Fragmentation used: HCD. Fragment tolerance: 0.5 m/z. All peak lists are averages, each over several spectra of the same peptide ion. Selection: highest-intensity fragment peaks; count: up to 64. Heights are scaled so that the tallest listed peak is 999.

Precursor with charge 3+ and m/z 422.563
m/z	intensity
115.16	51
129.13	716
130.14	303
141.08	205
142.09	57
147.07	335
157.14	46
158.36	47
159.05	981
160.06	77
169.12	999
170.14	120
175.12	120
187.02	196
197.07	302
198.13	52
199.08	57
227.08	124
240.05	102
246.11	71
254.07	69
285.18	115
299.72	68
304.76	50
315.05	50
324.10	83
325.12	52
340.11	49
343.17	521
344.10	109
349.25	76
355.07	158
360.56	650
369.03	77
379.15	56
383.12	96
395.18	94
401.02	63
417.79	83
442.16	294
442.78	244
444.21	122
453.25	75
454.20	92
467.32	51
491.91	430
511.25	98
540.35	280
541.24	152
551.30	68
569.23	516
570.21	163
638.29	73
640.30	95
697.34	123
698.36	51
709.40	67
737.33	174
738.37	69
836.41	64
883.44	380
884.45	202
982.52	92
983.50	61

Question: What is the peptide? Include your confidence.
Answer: DAPVGEKPEPVK - 99%

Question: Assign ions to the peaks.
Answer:
* 129.13 = y1-H2O+
* 147.07 = y1+
* 159.05 = a2+
* 169.12 = b2-H2O+
* 187.02 = b2+
* 246.11 = y2+
* 285.18 = b6++ or y5++
* 343.17 = y3+
* 360.56 = y10+++
* 383.12 = b4+
* 442.16 = y8++
* 453.25 = b9-H2O++
* 454.20 = y4-H2O+
* 491.91 = y9++
* 540.35 = y10++
* 569.23 = b6+ or y5+
* 697.34 = y6+ or b7+
* 883.44 = y8+
* 884.45 = y8+ isotope
* 982.52 = y9+
* 983.50 = y9+ isotope

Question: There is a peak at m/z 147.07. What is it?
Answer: The peak at m/z 147.07 is assigned to y1+, which represents the last residue (K), charge 1+.